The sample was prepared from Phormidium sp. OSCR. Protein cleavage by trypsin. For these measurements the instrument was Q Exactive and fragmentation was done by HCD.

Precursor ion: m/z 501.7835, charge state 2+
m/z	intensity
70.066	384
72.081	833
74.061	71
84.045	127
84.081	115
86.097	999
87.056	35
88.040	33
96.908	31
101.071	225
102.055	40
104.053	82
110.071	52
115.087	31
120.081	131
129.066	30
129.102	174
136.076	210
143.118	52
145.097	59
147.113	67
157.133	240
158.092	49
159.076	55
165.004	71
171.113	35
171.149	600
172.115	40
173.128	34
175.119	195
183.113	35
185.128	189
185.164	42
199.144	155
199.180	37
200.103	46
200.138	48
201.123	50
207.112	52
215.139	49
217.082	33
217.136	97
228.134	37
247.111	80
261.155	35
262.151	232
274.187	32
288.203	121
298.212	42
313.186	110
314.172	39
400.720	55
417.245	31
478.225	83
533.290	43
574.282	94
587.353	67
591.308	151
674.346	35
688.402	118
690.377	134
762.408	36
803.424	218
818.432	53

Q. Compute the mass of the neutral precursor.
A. The neutral mass is 1001.552 Da, from (m/z − 1.00728) × 2.

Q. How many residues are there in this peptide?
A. It contains 9 residues.

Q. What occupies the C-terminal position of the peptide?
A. Arginine, R.

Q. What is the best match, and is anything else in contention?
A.
- IAQVLTDSR | 99%

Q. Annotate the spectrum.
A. 175.119 is y1 | 262.151 is y2 | 478.225 is y4 | 591.308 is y5 | 690.377 is y6 | 818.432 is y7 | 185.128 is b2 | 313.186 is b3 | 158.092 is y1-NH3 | 574.282 is y5-NH3 | 400.720 is y7-H2O^2+ | 157.133 is a2 | 200.103 is int(AQ) | 200.138 is int(QV-CO) | 215.139 is int(LT) | 217.082 is int(TD) | 228.134 is int(QV) | 72.081 is imm V | 74.061 is imm T | 84.045 is imm Q-NH3 | 86.097 is imm L/I | 88.040 is imm D | 101.071 is imm Q

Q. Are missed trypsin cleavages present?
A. No missed sites.